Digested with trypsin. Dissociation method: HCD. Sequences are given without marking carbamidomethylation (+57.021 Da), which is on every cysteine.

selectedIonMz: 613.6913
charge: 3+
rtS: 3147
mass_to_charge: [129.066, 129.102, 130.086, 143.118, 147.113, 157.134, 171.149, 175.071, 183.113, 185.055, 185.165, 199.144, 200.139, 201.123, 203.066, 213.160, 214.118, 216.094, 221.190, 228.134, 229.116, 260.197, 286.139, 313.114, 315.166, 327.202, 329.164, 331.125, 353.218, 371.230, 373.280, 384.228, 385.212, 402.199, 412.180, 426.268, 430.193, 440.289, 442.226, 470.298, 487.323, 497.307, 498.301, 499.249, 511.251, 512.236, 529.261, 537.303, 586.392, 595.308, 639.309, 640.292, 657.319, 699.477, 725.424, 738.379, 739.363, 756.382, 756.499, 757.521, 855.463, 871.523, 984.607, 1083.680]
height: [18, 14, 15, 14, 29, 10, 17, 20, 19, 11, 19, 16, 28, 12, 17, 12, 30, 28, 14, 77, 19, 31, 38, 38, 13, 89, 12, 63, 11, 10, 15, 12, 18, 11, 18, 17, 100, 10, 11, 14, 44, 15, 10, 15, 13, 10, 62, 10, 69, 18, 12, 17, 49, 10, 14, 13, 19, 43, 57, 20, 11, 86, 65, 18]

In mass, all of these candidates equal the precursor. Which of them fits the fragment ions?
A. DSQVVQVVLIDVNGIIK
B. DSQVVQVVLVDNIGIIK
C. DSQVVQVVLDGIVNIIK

DSQVVQVVLDGIVNIIK, labeled C. Looking at matched b and y ions, we get 13 for A, 13 for B and 17 for C.

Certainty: firm, 99%
Assignments: {"y1-H2O": 129.102, "y1-NH3": 130.086, "y1": 147.113, "int. VV-CO": 171.149, "a2": 175.071, "b2-H2O": 185.055, "int. VL-CO": 185.165, "int. VV": 199.144, "int. QV-CO": 200.139, "int. LD-CO": 201.123, "b2": 203.066, "int. VL": 213.160, "int. VN": 214.118, "int. QV": 228.134, "int. LD": 229.116, "y2": 260.197, "int. LDG": 286.139, "b3-H2O": 313.114, "int. SQV": 315.166, "int. QVV": 327.202, "b3": 331.125, "y3": 373.280, "a4": 402.199, "b4-H2O": 412.180, "int. VVQV": 426.268, "b4": 430.193, "int. QVVL": 440.289, "y4-NH3": 470.298, "y4": 487.323, "b5-H2O": 511.251, "b5-NH3": 512.236, "b5": 529.261, "y5": 586.392, "b6-H2O": 639.309, "b6-NH3": 640.292, "b6": 657.319, "y6": 699.477, "b7-H2O": 738.379, "b7-NH3": 739.363, "b7": 756.382, "y7": 756.499, "b8": 855.463, "y8": 871.523, "y9": 984.607, "y10": 1083.680}